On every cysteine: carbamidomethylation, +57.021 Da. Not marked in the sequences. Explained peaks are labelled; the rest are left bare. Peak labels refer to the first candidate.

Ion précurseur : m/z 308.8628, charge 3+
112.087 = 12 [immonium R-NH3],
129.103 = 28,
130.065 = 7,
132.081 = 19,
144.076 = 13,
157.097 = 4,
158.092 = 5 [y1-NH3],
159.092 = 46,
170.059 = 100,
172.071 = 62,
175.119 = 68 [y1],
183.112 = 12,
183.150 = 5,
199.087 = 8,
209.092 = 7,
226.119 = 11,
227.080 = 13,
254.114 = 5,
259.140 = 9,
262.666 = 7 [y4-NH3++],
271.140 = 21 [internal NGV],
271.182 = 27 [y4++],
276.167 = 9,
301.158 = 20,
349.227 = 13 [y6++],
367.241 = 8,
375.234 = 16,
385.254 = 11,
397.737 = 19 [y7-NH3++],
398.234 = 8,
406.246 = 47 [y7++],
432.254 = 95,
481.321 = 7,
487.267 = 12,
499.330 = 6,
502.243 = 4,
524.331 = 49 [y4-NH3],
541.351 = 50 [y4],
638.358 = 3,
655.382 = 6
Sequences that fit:
1. INGVPLRR [99%]
Mods: none
Formula: C40H73N15O10
Precursor error: +0.1 ppm

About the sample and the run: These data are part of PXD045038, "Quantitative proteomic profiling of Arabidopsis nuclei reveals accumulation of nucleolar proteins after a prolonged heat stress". The specimen is from Arabidopsis thaliana. Recorded for this sample: strain: Col-0; material: seedling nuclei; time: 15-day-old seedlings; medium: MS medium with 1% sucrose; extract: nuclear protein extract. Peptides were generated by digestion with trypsin. Instrument = Q Exactive Plus.